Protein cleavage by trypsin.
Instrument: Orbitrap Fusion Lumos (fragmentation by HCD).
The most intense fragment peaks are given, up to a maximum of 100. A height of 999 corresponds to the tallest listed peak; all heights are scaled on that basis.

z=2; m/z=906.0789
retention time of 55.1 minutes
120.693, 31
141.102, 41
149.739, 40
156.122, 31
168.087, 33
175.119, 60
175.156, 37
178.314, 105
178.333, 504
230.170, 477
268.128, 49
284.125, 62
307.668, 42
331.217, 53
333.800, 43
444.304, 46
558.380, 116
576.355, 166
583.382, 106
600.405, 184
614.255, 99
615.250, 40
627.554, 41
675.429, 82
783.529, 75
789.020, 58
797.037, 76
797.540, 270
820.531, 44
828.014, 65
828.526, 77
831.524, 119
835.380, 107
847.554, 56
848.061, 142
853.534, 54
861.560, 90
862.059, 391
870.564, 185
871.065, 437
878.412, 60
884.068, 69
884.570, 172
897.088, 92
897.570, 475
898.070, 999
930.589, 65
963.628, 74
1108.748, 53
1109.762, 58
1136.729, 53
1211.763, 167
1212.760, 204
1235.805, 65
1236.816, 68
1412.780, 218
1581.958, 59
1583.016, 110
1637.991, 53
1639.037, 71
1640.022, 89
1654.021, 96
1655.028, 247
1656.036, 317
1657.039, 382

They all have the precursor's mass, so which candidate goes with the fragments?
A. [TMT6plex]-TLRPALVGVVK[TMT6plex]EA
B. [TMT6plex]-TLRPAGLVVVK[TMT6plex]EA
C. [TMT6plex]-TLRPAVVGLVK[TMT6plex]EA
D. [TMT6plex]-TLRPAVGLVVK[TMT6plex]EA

Candidate A. Matches (b and y ions) = 12 for A, 10 for B, 10 for C and 10 for D.

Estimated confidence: very strong
Ion assignments:
  576.355 y3
  675.429 y4
  831.524 y6
  930.589 y7
  1211.763 y10
  331.217 b1
  444.304 b2
  600.405 b3
  1136.729 b9
  1235.805 b10
  797.037 b11^2
  861.560 b12^2
  583.382 b3-NH3
  963.628 b7-NH3
  1108.748 a9
  897.088 p-H2O^2
  897.570 p-NH3^2
  230.170 intact tag
  898.070 p-NH3^2 iso1
  1212.760 y10 iso1
  1236.816 b10 iso1